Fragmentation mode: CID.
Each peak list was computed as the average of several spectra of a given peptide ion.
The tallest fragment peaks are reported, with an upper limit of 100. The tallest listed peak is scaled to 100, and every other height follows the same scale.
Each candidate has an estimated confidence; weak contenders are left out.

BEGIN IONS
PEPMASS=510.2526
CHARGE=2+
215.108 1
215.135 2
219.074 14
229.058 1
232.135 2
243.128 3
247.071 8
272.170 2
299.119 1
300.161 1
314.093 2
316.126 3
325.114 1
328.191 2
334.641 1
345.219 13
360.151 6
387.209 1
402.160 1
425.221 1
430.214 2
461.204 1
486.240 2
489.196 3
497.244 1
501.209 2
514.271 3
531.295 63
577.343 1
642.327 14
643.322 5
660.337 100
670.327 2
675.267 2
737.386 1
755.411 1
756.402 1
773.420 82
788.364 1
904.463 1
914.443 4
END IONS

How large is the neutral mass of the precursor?
1018.491 Da, calculated as (m/z − 1.00728) × 2.

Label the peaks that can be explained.
232.135 y2, 345.219 y3, 531.295 y4, 660.337 y5, 773.420 y6, 387.209 y6 2+, 904.463 y7, 247.071 b2, 360.151 b3, 489.196 b4, 675.267 b5, 788.364 b6, 215.108 y2-NH3, 328.191 y3-NH3, 514.271 y4-NH3, 642.327 y5-H2O, 643.322 y5-NH3, 755.411 y6-H2O, 756.402 y6-NH3, 229.058 b2-H2O, 219.074 a2, 461.204 a4, 215.135 int(LE-CO), 243.128 int(LE), 272.170 int(WI-CO), 300.161 int(WI), 316.126 int(EW)

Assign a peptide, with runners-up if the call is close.
DMLEWIGR (confidence 0.99)

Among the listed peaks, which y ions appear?
y2, y3, y4, y5, y6 and y7.

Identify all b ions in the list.
b2, b3, b4, b5 and b6.

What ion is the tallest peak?
The peak at m/z 660.337 belongs to y5, i.e. the last 5 residues (EWIGR), charge 1+.

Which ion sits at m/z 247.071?
Peak m/z 247.071 -> b2: the first 2 residues (DM), charge 1+.